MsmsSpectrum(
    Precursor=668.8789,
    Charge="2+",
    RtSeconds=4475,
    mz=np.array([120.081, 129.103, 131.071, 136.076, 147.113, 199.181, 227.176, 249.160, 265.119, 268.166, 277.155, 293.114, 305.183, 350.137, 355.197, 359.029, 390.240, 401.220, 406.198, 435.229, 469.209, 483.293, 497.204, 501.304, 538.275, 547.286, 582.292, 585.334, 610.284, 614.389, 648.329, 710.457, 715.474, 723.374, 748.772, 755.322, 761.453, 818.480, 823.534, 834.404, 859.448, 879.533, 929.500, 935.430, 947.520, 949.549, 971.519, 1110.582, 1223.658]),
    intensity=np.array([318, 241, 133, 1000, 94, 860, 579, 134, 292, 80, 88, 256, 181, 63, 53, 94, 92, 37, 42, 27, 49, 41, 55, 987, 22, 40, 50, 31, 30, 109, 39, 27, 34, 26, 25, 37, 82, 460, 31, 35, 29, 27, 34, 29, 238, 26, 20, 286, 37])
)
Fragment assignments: 120.081: immonium F | 129.103: y1-H2O | 136.076: immonium Y | 147.113: y1 | 199.181: a2 | 227.176: b2 | 249.160: LY-CO internal | 265.119: YE-CO internal | 268.166: PVA internal | 277.155: LY internal | 293.114: YE internal | 305.183: y3 | 350.137: YEG internal | 355.197: PVAS internal | 390.240: b3 | 406.198: LYE internal | 483.293: y5-H2O | 497.204: YEGF internal | 501.304: y5 | 547.286: y10-NH3^2 | 614.389: y6 | 723.374: b6 | 761.453: y7 | 818.480: y8 | 947.520: y9 | 1110.582: y10
Peptide matches:
- LLYEGFIPVASK, near certain, 99%
Mods: none
Chemical formula: C65H101N13O17
Calculated monoisotopic mass: 1335.7438 Da
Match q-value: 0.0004
Stretches of unproven order: P8-V9, A10-S11

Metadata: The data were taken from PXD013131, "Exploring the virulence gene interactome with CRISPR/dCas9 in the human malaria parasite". The sample is from Plasmodium falciparum 3D7. Sample details: strain: 3D7. The proteins were cleaved with trypsin. The instrument was Q Exactive HF-X, and the fragmentation method was HCD.